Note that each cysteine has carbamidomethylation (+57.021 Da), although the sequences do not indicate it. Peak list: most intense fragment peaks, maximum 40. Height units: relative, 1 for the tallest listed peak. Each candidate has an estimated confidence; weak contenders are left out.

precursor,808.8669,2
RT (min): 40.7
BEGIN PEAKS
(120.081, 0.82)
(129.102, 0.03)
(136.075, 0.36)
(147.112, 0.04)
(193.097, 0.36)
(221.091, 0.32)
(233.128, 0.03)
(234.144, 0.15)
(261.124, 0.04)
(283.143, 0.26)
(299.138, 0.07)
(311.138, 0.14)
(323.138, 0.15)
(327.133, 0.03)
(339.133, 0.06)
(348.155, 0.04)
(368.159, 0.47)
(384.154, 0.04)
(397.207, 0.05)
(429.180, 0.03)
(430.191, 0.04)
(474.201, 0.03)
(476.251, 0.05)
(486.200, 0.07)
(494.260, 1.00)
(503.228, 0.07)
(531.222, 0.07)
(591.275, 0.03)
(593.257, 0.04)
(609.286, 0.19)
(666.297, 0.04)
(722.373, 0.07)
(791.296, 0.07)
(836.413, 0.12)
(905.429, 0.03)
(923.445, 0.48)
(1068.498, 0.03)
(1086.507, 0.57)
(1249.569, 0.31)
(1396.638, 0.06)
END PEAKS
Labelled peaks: 147.112 -> y1 +K, 234.144 -> y2 +S, 397.207 -> y3 +Y, 494.260 -> y4 +P, 609.286 -> y5 +D, 722.373 -> y6 +L, 836.413 -> y7 +N, 923.445 -> y8 +S, 1086.507 -> y9 +Y, 1249.569 -> y10 +Y, 1396.638 -> y11 +F, 221.091 -> b2 +GY, 368.159 -> b3 +F, 531.222 -> b4 +Y, 129.102 -> y1-H2O, 476.251 -> y4-H2O, 591.275 -> y5-H2O, 905.429 -> y8-H2O, 1068.498 -> y9-H2O, 193.097 -> a2, 503.228 -> a4, 233.128 -> int PY-CO, 261.124 -> int PY, 283.143 -> int YF-CO, 299.138 -> int YY-CO, 311.138 -> int YF, 327.133 -> int YY, 348.155 -> int PYS, 430.191 -> int SNLD, 474.201 -> int YFY, 120.081 -> immonium F, 136.075 -> immonium Y
Best candidate: GYFYYSNLDPYSK
Reliability: secure
Modifications: none; Formula: C78H101N15O23; Theoretical neutral mass: 1615.7195 Da; Precursor mass error: -0.1 ppm; Intensity explained: 93%; Stretches of unproven order: G1-Y2

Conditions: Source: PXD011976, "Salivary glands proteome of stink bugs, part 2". The biological material was derived from Nezara viridula. The sample: material: salivary glands; sex and stage: mature female; extract: soluble protein extract, trypsin digest. The peptides come from proteins digested with trypsin. The experiment used Q Exactive Plus as its mass spectrometer.